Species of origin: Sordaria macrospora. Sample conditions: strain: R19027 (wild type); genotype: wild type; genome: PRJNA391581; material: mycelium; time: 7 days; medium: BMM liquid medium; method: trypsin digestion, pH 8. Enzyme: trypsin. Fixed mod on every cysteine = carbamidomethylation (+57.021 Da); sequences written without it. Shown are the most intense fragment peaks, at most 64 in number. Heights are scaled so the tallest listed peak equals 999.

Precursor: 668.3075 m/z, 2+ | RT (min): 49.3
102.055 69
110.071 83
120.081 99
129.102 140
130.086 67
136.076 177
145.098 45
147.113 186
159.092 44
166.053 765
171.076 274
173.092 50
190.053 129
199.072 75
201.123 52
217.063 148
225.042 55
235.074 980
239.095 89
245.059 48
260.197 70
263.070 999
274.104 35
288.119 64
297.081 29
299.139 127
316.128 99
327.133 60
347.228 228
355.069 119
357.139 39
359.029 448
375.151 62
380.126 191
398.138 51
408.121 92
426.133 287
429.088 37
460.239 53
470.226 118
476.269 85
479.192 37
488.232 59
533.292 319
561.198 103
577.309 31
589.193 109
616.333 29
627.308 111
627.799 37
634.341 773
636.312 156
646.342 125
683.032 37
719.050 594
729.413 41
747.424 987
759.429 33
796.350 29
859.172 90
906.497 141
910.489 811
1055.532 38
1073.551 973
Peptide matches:
1. N[Deamidated]M[Oxidation]YYITGESIK | strong, 90%
Modified residues: deamidation on N1 and oxidation on M2; Elemental formula: C59H90N12O21S; Calculated mass: 1334.6064 Da; Matched intensity: 66%; Bond coverage: 9 of 10; Protein match: Histidine kinase/HSP90-like ATPase domain-containing protein (SMACR_04445, A0A8S8ZWW4); Measured neutral mass: 1334.600 Da
Assignments: 263.07 [b2], 747.42 [y7], 235.07 [a2], 1073.55 [y9], 910.49 [y8], 634.34 [y6], 533.29 [y5], 426.13 [b3], 347.23 [y3], 147.11 [y1], 136.08 [imm(Y)], 636.31 [prec-CH4SO²⁺], 129.10 [y1-H2O], 299.14 [int. YY-CO], 589.19 [b4], 561.20 [a4], 408.12 [b3-H2O], 476.27 [y4], 199.07 [b2-CH4SO], 260.20 [y2], 102.06 [imm(E)], 130.09 [y1-NH3], 288.12 [int. TGE], 375.15 [int. TGES], 327.13 [int. YY], 201.12 [int. SI], 398.14 [a3], 245.06 [b2-H2O], 729.41 [y7-H2O], 1055.53 [y9-H2O], 274.10 [int. GES], 616.33 [y6-H2O], 796.35 [b7-CH4SO]